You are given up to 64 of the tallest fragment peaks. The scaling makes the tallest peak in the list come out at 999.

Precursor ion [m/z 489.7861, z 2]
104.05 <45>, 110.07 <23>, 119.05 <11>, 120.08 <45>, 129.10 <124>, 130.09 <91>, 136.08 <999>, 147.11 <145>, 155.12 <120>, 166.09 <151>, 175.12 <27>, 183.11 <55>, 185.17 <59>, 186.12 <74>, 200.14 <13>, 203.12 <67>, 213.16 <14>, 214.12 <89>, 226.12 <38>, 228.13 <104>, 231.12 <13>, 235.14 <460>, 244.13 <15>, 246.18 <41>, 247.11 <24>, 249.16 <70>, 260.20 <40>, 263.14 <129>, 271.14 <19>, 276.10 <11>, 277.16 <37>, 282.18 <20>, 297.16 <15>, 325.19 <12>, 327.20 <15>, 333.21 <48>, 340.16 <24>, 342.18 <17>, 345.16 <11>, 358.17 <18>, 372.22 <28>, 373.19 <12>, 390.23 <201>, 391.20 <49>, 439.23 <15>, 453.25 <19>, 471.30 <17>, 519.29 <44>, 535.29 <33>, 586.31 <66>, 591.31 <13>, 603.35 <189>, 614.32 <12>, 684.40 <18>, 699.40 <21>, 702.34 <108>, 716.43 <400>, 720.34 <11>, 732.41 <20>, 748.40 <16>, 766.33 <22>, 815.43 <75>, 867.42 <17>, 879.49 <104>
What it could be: {"VYLNVGSVK": 0.99}
PTMs: none | Precursor error: +3.1 ppm | Share of listed intensity explained: 74% | Backbone bonds with an ion: 7 of 8 | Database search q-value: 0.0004 | Source protein: FecR protein domain-containing protein (TPE_2136, S5ZW88)
Assigned peaks: 129.10 [y(1)-H2O] | 130.09 [y(1)-NH3] | 136.08 [imm(Y)] | 147.11 [y(1)] | 186.12 [internal NV-CO] | 200.14 [internal LN-CO] | 214.12 [internal NV] | 226.12 [internal VGS-H2O] | 228.13 [internal LN] | 235.14 [a(2)] | 244.13 [internal VGS] | 246.18 [y(2)] | 249.16 [internal YL-CO] | 263.14 [b(2)] | 271.14 [internal NVG] | 277.16 [internal YL] | 327.20 [internal LNV] | 333.21 [y(3)] | 358.17 [internal NVGS] | 372.22 [y(4)-H2O] | 390.23 [y(4)] | 391.20 [internal YLN] | 603.35 [y(6)] | 699.40 [y(7)-NH3] | 716.43 [y(7)] | 815.43 [b(8)-NH3] | 879.49 [y(8)]

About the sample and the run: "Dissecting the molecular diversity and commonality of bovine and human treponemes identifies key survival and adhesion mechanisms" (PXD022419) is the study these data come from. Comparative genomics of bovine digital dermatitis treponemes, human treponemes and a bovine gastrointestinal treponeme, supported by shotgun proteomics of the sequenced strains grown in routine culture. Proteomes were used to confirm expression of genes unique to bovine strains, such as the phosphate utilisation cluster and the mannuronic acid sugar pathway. The sample: organism: Treponema pedis; material: cell pellet. Proteolysis was carried out with trypsin. Instrument for these spectra: Q Exactive.